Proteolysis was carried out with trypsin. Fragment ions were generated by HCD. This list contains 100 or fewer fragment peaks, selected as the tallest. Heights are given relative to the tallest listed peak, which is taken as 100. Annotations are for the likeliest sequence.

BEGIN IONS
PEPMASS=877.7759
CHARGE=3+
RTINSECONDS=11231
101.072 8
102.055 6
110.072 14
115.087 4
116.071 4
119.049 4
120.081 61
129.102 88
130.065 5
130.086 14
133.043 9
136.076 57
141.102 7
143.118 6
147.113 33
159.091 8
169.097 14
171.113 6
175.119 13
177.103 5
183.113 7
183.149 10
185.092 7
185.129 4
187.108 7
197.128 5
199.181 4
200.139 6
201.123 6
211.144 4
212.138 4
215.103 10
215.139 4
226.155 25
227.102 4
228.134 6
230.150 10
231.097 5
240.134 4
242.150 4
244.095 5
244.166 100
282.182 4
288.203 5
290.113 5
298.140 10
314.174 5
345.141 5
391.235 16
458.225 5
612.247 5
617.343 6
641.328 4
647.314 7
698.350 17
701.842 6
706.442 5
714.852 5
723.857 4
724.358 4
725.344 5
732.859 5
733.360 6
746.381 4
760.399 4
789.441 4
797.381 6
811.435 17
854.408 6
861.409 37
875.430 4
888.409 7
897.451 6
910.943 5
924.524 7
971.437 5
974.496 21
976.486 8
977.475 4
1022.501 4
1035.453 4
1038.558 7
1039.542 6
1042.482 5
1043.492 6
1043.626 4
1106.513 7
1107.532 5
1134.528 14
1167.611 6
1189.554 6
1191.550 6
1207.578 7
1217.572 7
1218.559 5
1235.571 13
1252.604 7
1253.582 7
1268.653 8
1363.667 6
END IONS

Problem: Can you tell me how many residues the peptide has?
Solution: Number of residues: 22.

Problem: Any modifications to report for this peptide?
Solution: Reportable modification: yes; carbamidomethylation on C9.

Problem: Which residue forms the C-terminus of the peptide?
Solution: K, lysine.

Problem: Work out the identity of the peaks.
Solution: imm E (102.055) | imm F (120.081) | y1-H2O (129.102) | y1-NH3 (130.086) | imm C(cam) (133.043) | imm Y (136.076) | int. LG-CO (143.118) | y1 (147.113) | int. LG (171.113) | a2 (187.108) | int. NL-CO (200.139) | int. TK-H2O (212.138) | b2 (215.103) | y2-H2O (226.155) | int. NL (228.134) | int. TK (230.150) | int. TE (231.097) | y2 (244.166) | b3 (314.174) | int. TEN (345.141) | y3 (391.235) | int. TENL (458.225) | b5 (617.343) | y5 (641.328) | y6 (698.350) | b12-H2O^2 (723.857) | b12-H2O^2+i (724.358) | b12^2 (732.859) | b12^2+i (733.360) | b6 (746.381) | b13^2 (797.381) | y7 (811.435) | b14^2 (854.408) | b7 (861.409) | b15^2 (910.943) | y8 (924.524) | b8 (974.496) | y9 (1038.558) | b9 (1134.528) | y10 (1167.611) | a10 (1207.578) | b10-H2O (1217.572) | b10-NH3 (1218.559) | b10 (1235.571) | y11 (1268.653) | b11 (1363.667)

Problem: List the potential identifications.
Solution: VDVFREDLC(cam)TKTENLLGSYFPK [99%]

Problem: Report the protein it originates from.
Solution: Proteasome activator complex subunit 1 (PSME1, Q06323), residues 14 to 35.

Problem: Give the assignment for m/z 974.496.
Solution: Identity of m/z 974.496: b8 - the first 8 residues (VDVFREDL), charge 1+.